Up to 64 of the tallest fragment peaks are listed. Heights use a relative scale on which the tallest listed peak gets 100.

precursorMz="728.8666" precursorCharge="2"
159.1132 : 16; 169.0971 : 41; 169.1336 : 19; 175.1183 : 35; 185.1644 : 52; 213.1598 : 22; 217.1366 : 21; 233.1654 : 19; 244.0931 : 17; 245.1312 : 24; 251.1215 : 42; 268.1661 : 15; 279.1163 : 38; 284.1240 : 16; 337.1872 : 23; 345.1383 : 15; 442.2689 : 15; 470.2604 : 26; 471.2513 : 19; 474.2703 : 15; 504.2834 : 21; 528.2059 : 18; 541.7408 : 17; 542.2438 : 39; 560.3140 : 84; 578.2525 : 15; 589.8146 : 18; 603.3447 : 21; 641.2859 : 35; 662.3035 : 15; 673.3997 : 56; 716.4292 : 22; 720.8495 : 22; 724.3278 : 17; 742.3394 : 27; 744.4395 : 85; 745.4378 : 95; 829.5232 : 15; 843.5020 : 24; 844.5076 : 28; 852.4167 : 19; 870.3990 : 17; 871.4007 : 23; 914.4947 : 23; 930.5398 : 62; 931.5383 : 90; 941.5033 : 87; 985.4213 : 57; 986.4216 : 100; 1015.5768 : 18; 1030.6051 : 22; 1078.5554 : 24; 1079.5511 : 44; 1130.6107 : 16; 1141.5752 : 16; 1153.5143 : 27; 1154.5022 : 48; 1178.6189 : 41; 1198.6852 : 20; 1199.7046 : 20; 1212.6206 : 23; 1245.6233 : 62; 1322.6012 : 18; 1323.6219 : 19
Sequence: LMAAEPEQLGLER (prob. 0.90)
Mods: none
Formula: C62H105N17O21S
Precursor mass error: -14.1 ppm
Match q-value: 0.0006
Precursor neutral mass: 1455.719 Da
Ions assigned: 175.1183 y1, 474.2703 y4, 941.5033 y8, 471.2513 y8++, 1141.5752 y10, 1212.6206 y11, 245.1312 b2, 742.3394 b7, 870.3990 b8, 724.3278 b7-H2O, 217.1366 a2
Likely also present: VLDDGELLVQQTK, 2+, precursor 729.39. Ions: 213.1598 b2, 603.3447 y5, 716.4292 y6, 1015.5768 y9, 1245.6233 y11

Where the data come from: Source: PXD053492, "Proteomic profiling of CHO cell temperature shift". Sampled organism(s): Cricetulus griseus. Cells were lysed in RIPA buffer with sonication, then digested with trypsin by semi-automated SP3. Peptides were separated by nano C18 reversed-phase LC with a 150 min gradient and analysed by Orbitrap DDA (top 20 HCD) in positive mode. Experimental condition: strain: CHO-K1 (monoclonal antibody producing); material: cells; medium: SFM-II; treatment: temperature shift to 31 °C. Protease: trypsin. Measured on Orbitrap Eclipse (HCD).